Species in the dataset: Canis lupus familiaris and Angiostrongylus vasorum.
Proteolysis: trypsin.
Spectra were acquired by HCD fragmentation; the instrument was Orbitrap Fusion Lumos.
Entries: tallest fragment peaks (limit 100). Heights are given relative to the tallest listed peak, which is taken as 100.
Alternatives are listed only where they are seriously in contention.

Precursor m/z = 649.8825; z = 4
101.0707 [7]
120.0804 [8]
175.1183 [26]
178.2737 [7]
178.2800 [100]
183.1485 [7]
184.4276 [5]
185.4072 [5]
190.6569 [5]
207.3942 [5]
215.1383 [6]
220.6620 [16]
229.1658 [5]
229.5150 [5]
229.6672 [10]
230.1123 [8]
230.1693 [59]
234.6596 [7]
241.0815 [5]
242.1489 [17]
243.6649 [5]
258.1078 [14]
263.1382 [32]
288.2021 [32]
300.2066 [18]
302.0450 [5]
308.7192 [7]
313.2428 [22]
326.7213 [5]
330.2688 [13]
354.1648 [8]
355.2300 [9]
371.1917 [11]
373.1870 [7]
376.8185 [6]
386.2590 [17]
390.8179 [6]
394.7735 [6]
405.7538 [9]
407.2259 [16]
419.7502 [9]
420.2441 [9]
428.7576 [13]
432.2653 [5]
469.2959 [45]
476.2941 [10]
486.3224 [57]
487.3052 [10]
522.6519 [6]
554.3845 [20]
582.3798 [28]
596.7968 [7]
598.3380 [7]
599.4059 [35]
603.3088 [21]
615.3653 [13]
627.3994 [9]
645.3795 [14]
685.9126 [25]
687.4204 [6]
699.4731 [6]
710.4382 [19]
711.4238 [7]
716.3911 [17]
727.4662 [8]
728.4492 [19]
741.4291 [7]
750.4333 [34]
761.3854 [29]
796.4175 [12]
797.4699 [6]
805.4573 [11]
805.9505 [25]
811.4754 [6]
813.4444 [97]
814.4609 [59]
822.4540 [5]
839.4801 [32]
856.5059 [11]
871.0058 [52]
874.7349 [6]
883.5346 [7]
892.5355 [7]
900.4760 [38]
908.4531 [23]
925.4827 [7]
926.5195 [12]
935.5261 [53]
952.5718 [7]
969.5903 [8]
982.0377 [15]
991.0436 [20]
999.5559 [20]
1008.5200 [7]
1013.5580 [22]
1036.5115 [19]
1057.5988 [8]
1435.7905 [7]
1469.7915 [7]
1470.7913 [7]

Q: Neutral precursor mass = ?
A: Neutral mass = 4 × (m/z − 1.00728) = 2595.501 Da.

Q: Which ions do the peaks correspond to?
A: 101.0707 a1, 175.1183 y1, 230.1123 int QE-CO, 230.1693 tag ion, 234.6596 b2-H2O++, 242.1489 int LQ, 243.6649 b2++, 258.1078 int QE, 288.2021 y2, 300.2066 b3++, 355.2300 b4-H2O++, 371.1917 int LQE, 407.2259 y7++, 419.7502 b5-H2O++, 420.2441 b5-NH3++, 428.7576 b5++, 469.2959 b2-NH3, 476.2941 b6-H2O++, 486.3224 b2, 487.3052 int EK(tmt), 582.3798 b3-NH3, 599.4059 b3, 603.3088 y5, 615.3653 int QEK(tmt), 645.3795 prec-H2O++++, 685.9126 y10++, 687.4204 int EK(tmt)LS, 699.4731 a4, 710.4382 b4-NH3, 716.3911 y6, 727.4662 b4, 728.4492 int K(tmt)LQE, 741.4291 y11-H2O++, 750.4333 y11++, 796.4175 y7-NH3, 805.4573 y12-H2O++, 805.9505 y12-NH3++, 813.4444 y7, 814.4609 y12++, 839.4801 b5-NH3, 856.5059 b5, 871.0058 y13++, 883.5346 b11-H2O++, 892.5355 b11++, 900.4760 y8, 926.5195 y14-H2O++, 935.5261 y14++, 952.5718 b6-NH3, 969.5903 b6, 991.0436 y15-NH3++, 999.5559 y15++, 1013.5580 y9

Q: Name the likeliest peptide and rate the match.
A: QK(tmt)LQELQEK(tmt)LSPLGEELR, 99%

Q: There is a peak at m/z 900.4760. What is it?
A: Assignment for m/z 900.4760: y8, i.e. the last 8 residues (SPLGEELR), charge 1+.

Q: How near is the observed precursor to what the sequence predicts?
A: Taking 649.8823 as the calculated m/z, the error equals +0.3 ppm.